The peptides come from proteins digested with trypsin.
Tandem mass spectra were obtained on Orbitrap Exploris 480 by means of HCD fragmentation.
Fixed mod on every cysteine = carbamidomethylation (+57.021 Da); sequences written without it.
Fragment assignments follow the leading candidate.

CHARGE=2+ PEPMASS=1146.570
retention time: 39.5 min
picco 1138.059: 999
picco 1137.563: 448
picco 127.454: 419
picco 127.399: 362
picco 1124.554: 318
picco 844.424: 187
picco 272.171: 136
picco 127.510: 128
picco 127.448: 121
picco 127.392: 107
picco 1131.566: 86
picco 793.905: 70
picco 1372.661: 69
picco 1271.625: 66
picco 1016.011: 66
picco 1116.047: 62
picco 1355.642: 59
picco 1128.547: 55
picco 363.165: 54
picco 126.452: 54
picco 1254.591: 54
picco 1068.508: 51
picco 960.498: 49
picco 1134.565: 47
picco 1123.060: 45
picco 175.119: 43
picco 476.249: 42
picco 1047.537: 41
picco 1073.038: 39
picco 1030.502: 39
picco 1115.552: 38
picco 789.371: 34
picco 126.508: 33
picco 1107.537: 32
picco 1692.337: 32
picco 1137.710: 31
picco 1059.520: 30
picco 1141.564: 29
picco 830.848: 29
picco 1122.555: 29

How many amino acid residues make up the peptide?
Number of residues: 21.

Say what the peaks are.
y1+ +R at 175.119 | y2+ +P at 272.171 | y9+ at 960.498 | y10+ +S at 1047.537 | y11+ +S at 1134.565 | y12+ +H at 1271.625 | y13+ +T at 1372.661 | y15++ +TL at 793.905 | y16++ +T at 844.424 | y19++ +TIE at 1016.011 | y20++ +N at 1073.038 | b3+ +FNT at 363.165 | b4+ +I at 476.249 | b20++ at 1059.520 | y10-NH3+ at 1030.502 | y12-NH3+ at 1254.591 | y13-NH3+ at 1355.642 | b7-H2O+ at 789.371 | parent-H2O++ at 1137.563 | parent-NH3++ at 1138.059

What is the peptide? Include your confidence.
FNTIETTLTHSSGPASYGRPR (prob. 0.99)